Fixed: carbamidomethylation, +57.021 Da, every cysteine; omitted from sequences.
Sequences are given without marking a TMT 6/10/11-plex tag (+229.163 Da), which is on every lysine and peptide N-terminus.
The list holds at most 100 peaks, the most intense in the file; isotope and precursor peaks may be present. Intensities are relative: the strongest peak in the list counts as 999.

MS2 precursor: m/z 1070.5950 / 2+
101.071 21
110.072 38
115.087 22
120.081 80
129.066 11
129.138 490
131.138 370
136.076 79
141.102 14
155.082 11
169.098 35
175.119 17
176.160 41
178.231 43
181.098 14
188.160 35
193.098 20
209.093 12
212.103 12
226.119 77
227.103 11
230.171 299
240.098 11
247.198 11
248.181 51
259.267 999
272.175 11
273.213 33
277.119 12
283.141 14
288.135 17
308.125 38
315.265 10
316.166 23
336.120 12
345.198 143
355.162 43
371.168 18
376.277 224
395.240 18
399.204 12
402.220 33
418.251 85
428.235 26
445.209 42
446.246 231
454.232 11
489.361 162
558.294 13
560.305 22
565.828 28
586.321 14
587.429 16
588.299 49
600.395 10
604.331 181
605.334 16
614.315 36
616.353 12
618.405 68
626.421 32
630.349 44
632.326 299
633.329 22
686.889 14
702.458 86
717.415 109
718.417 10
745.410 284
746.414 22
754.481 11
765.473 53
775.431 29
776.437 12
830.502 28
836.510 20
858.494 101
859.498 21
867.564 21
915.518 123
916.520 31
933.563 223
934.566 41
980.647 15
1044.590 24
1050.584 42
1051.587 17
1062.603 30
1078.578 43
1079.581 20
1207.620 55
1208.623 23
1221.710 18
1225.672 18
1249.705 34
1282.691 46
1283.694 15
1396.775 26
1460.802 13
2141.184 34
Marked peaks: 376.277 = y1 | 489.361 = y2 | 618.405 = y3 | 765.473 = y4 | 836.510 = y5 | 933.563 = y6 | 1062.603 = y7 | 1225.672 = y8 | 1282.691 = y9 | 345.198 = b1 | 446.246 = b2 | 632.326 = b3 | 745.410 = b4 | 858.494 = b5 | 915.518 = b6 | 1078.578 = b7 | 1207.620 = b8 | 600.395 = y3-H2O | 1044.590 = y7-H2O | 428.235 = b2-H2O | 614.315 = b3-H2O | 418.251 = a2 | 604.331 = a3 | 717.415 = a4 | 830.502 = a5 | 1050.584 = a7 | 141.102 = internal PA-CO | 169.098 = internal PA | 209.093 = internal EP-H2O | 227.103 = internal EP | 277.119 = internal FE | 288.135 = internal TW | 316.166 = internal PAF | 445.209 = internal EPAF | 558.294 = internal PAFEL | 120.081 = immonium F | 136.076 = immonium Y | 230.171 = cleaved tag | 129.138 = reporter ion | 131.138 = reporter ion | 605.334 = a3 iso1 | 633.329 = b3 iso1 | 718.417 = a4 iso1 | 746.414 = b4 iso1 | 859.498 = b5 iso1 | 916.520 = b6 iso1 | 934.566 = y6 iso1 | 1051.587 = a7 iso1 | 1079.581 = b7 iso1 | 1208.623 = b8 iso1 | 1283.694 = y9 iso1
Proposed sequence: DTWLLGYEPAFELK
Confidence: 99%
Next best: none close
Chemical formula: C97[13C]8H156N18[15N]2O27 | Calculated mass: 2139.1658 Da | Matched intensity: 67% | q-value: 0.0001 | Species: Bacillus subtilis | Neutral mass: 2139.175 Da

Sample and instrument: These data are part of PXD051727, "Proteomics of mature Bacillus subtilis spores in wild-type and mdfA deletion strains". Organism of origin: Bacillus subtilis PY79. Conditions of this sample: strain: PY79; material: mature spores; extract: high pH reversed-phase peptide fraction; fraction: 5. Protease for the digest: trypsin. Note that the instrument was Orbitrap Fusion.